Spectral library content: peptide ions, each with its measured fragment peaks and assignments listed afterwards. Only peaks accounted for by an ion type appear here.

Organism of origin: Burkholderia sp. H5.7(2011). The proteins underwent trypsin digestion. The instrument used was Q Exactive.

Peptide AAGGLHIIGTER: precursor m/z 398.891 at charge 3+
84.0447 2 imm E-H2O
86.0967 35 imm L/I
110.0712 59 imm H
112.0874 1 imm R-NH3
115.0865 91 a_2
129.0659 3 internal AG
143.0811 38 b_2
158.0922 4 y_1-NH3
175.1183 23 y_1
186.0871 3 internal AGG
223.1547 21 internal LH-CO
251.1491 21 internal LH
287.1359 2 y_2-NH3
304.1619 2 y_2
308.1720 6 internal GLH
364.2344 4 internal LHI
365.1919 35 internal GGLH
404.2278 1 y_7-H2O 2+
405.2083 6 y_3
413.2305 44 y_7 2+
444.2158 1 y_4-H2O
445.2019 5 y_4-NH3
462.2290 45 y_4
469.7711 4 y_8 2+
498.2837 3 y_9 2+
507.2679 2 b_6
517.7908 1 y_10-H2O 2+
526.7935 38 y_10 2+
558.2878 5 y_5-NH3
562.3126 23 y_11 2+
575.3127 100 y_5
688.3966 79 y_6
825.4555 24 y_7
Conf.: 0.99

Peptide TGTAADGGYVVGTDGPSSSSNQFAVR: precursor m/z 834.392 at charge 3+
175.1195 60 y_1
242.1138 15 b_3-H2O
274.1866 13 y_2
313.1525 10 b_4-H2O
345.2238 33 y_3
384.1883 14 b_5-H2O
393.1405 10 internal DGGY
492.2922 40 y_4
499.2121 13 b_6-H2O
590.2902 68 y_11 2+
618.8019 12 y_12 2+
620.3439 10 y_5
734.3887 16 y_6
776.3172 29 b_9-H2O
794.3356 39 b_9
821.4303 83 y_7
875.3847 47 b_10-H2O
893.3979 35 b_10
908.4565 100 y_8
992.4629 12 b_11
995.4886 91 y_9
1082.5155 53 y_10
1179.5658 67 y_11
1236.5879 46 y_12
1351.6049 15 y_13
1509.6798 12 y_15
Conf.: 0.99

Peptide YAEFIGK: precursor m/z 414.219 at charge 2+
84.0449 2 imm E-H2O
84.0814 6 imm K-NH3
86.0971 47 imm L/I
102.0554 2 imm E
120.0810 7 imm F
129.1026 9 y_1-H2O
130.0866 3 y_1-NH3
136.0759 100 imm Y
147.1131 6 y_1
173.0919 1 internal AE-CO
186.1236 5 y_2-H2O
187.1073 1 y_2-NH3
201.0873 6 internal AE
204.1346 27 y_2
207.1131 31 a_2
235.1082 9 b_2
249.1239 3 internal EF-CO
259.1072 1 internal EF-H2O
277.1189 6 internal EF
317.2188 12 y_3
348.1555 11 internal AEF
364.1506 2 b_3
464.2879 7 y_4
575.3195 4 y_5-H2O
593.3309 8 y_5
664.3672 12 y_6
Conf.: 0.99

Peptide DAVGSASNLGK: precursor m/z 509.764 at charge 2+
72.0814 98 imm V
84.0814 12 imm K-NH3
86.0971 17 imm L/I
87.0557 6 imm N
88.0400 3 a_1
129.1023 34 y_1-H2O
130.0864 2 y_1-NH3
143.1185 2 internal AV-CO
147.1128 4 y_1
157.0969 7 internal VG
159.0763 46 a_2
171.1124 2 internal AV
187.0713 71 b_2
198.0876 2 internal GSA-H2O
200.1390 3 internal NL-CO
204.1345 10 y_2
216.0977 3 internal GSA
228.1328 2 internal NL
258.1437 3 a_3
273.1196 2 internal ASN
286.1387 6 b_3
315.1686 2 a_4
317.2177 10 y_3
329.6797 3 y_7-H2O 2+
343.1615 2 b_4
407.7219 8 y_9-H2O 2+
431.2634 3 y_4
500.7556 3 precursor-H2O 2+
518.2897 10 y_5
589.3314 12 y_6
676.3608 20 y_7
715.3684 8 y_8-H2O
716.3586 2 y_8-NH3
733.3830 100 y_8
832.4463 14 y_9
Conf.: 0.99

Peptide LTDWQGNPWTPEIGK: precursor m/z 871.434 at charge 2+
129.1023 13 y_1-H2O
130.0859 3 y_1-NH3
147.1128 3 y_1
159.0912 23 imm W
186.1228 3 y_2-H2O
187.1437 7 a_2
197.1288 3 b_2-H2O
204.1341 27 y_2
215.1391 5 b_2
227.1032 8 internal PE
274.1177 11 internal DW-CO
302.1125 10 internal DW
312.1554 13 b_3-H2O
315.1440 9 internal WQ
317.2177 20 y_3
330.1649 18 b_3
340.1868 4 internal PEI
385.1886 3 internal PWT
430.1707 3 internal DWQ
446.2628 7 y_4
488.2479 11 a_4
516.2481 4 b_4
525.3011 5 y_5-H2O
543.3134 100 y_5
626.3467 2 y_6-H2O
909.4808 4 y_8-H2O
927.4918 55 y_8
1041.5326 8 y_9
1098.5557 24 y_10
1209.5801 5 y_11-NH3
1226.6099 8 y_11
Conf.: 0.99